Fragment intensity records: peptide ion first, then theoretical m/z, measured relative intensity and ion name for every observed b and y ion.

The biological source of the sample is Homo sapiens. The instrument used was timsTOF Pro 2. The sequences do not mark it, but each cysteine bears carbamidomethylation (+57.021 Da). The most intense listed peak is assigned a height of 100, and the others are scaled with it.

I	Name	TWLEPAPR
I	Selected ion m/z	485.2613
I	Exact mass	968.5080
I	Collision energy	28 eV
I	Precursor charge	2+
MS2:
	(272.172, 24) = y(2)
	(288.134, 35) = b(2)
	(343.209, 24) = y(3)
	(401.218, 38) = b(3)
	(440.262, 78) = y(4)
	(569.304, 70) = y(5)
	(682.388, 100) = y(6)
	(795.404, 4) = b(7)
	(868.468, 11) = y(7)
END

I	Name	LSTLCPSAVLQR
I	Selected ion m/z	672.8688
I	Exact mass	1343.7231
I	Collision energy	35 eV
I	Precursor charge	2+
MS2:
	(302.171, 48) = b(3)
	(303.178, 13) = y(2)
	(415.255, 23) = b(4)
	(416.262, 11) = y(3)
	(515.330, 22) = y(4)
	(575.286, 14) = b(5)
	(586.367, 36) = y(5)
	(673.399, 37) = y(6)
	(759.371, 11) = b(7)
	(770.452, 100) = y(7)
	(930.483, 27) = y(8)
	(1043.567, 23) = y(9)
	(1144.614, 5) = y(10)
END

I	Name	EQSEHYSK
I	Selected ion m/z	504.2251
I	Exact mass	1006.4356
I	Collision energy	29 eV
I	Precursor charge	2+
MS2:
	(234.145, 65) = y(2)
	(397.208, 82) = y(3)
	(474.183, 79) = b(4)
	(534.267, 78) = y(4)
	(611.242, 33) = b(5)
	(663.310, 65) = y(5)
	(750.342, 100) = y(6)
	(878.400, 68) = y(7)
END

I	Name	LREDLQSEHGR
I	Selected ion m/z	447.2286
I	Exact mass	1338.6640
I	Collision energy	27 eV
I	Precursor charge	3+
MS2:
	(369.199, 26) = y(3)
	(498.242, 42) = y(4)
	(514.262, 31) = b(4)
	(585.274, 51) = y(5)
	(627.346, 100) = b(5)
	(713.333, 14) = y(6)
	(755.405, 42) = b(6)
	(941.444, 26) = y(8)
END

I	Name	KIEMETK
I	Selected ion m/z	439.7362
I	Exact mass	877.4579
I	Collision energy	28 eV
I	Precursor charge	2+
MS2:
	(242.186, 6) = b(2)
	(248.160, 42) = y(2)
	(371.229, 8) = b(3)
	(377.203, 15) = y(3)
	(502.269, 14) = b(4)
	(508.244, 12) = y(4)
	(631.312, 12) = b(5)
	(637.286, 100) = y(5)
	(732.360, 9) = b(6)
	(750.370, 34) = y(6)
END

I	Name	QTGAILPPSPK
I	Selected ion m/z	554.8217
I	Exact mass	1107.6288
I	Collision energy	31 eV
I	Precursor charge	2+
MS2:
	(230.114, 18) = b(2)
	(244.166, 31) = y(2)
	(287.135, 5) = b(3)
	(331.198, 16) = y(3)
	(358.172, 12) = b(4)
	(428.250, 13) = y(4)
	(471.256, 5) = b(5)
	(525.303, 100) = y(5)
	(638.387, 36) = y(6)
	(751.471, 11) = y(7)
	(865.478, 21) = b(9)
	(879.530, 15) = y(9)
	(980.578, 18) = y(10)
END

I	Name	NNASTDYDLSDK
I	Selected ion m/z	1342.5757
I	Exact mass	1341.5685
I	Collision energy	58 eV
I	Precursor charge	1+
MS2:
	(229.093, 71) = b(2)
	(300.130, 60) = b(3)
	(349.172, 60) = y(3)
	(387.162, 65) = b(4)
	(462.256, 65) = y(4)
	(488.210, 15) = b(5)
	(577.283, 48) = y(5)
	(603.237, 59) = b(6)
	(740.346, 100) = y(6)
	(766.300, 71) = b(7)
	(855.373, 64) = y(7)
	(881.327, 61) = b(8)
	(956.421, 61) = y(8)
	(994.411, 13) = b(9)
	(1043.453, 15) = y(9)
	(1081.443, 13) = b(10)
	(1114.490, 57) = y(10)
	(1196.470, 36) = b(11)
	(1228.533, 15) = y(11)
END

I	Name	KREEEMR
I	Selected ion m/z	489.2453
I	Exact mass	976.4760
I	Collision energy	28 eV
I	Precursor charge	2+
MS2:
	(306.159, 100) = y(2)
	(414.246, 37) = b(3)
	(435.202, 29) = y(3)
	(543.289, 13) = b(4)
	(564.245, 14) = y(4)
	(672.331, 13) = b(5)
	(693.287, 74) = y(5)
	(803.372, 14) = b(6)
	(849.388, 40) = y(6)
END

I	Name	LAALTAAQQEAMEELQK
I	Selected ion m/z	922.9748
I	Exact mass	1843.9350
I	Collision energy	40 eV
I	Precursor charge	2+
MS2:
	(256.166, 40) = b(3)
	(275.171, 30) = y(2)
	(369.250, 88) = b(4)
	(388.255, 73) = y(3)
	(470.297, 65) = b(5)
	(517.298, 61) = y(4)
	(541.334, 45) = b(6)
	(612.372, 30) = b(7)
	(646.341, 29) = y(5)
	(740.430, 30) = b(8)
	(777.381, 100) = y(6)
	(848.418, 13) = y(7)
	(868.489, 13) = b(9)
	(977.461, 52) = y(8)
	(997.531, 30) = b(10)
	(1068.568, 30) = b(11)
	(1105.519, 14) = y(9)
	(1233.578, 27) = y(10)
	(1304.615, 14) = y(11)
	(1375.652, 44) = y(12)
	(1457.694, 27) = b(14)
	(1476.700, 18) = y(13)
END

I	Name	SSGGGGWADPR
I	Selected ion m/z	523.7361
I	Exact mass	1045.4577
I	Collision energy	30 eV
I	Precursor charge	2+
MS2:
	(272.172, 100) = y(2)
	(289.114, 28) = b(4)
	(387.199, 37) = y(3)
	(403.157, 23) = b(6)
	(458.236, 42) = y(4)
	(644.315, 27) = y(5)
	(660.274, 5) = b(8)
	(701.337, 25) = y(6)
	(758.358, 22) = y(7)
	(775.301, 27) = b(9)
	(815.379, 16) = y(8)
	(872.401, 33) = y(9)
	(959.433, 15) = y(10)
END

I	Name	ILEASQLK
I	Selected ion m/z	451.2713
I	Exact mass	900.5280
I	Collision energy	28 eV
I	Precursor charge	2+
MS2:
	(388.255, 24) = y(3)
	(475.287, 12) = y(4)
	(546.325, 53) = y(5)
	(642.346, 25) = b(6)
	(675.367, 100) = y(6)
	(788.451, 39) = y(7)
END